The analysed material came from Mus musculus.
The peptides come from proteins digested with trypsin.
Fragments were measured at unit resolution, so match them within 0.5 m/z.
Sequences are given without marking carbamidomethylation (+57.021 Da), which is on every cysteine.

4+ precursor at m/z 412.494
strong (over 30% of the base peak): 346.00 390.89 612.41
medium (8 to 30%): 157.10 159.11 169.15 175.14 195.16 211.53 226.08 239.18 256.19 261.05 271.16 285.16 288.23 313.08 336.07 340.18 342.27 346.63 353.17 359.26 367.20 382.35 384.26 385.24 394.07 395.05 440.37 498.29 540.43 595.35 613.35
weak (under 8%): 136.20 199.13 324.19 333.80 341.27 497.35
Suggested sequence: RNILDVRPPASPRR
ID confidence: 0.99
Modifications: none
Elemental formula: C70H123N27O19
Theoretical neutral mass: 1645.9489 Da
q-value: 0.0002
From protein: Coronin-6 (Coro6, Q920M5)
Residues: 408-421
Protein's organism: Mus musculus
Stretches of unproven order: R1-N2, L4-D5, V6-R7, P8-R13
Annotated peaks:
- 136.20: b_2²⁺
- 175.14: y_1
- 271.16: b_2
- 346.00: y_9³⁺
- 367.20: b_3-NH3
- 384.26: b_3
- 390.89: y_7²⁺
- 595.35: b_5-NH3
- 612.41: b_5
- 613.35: b_5+i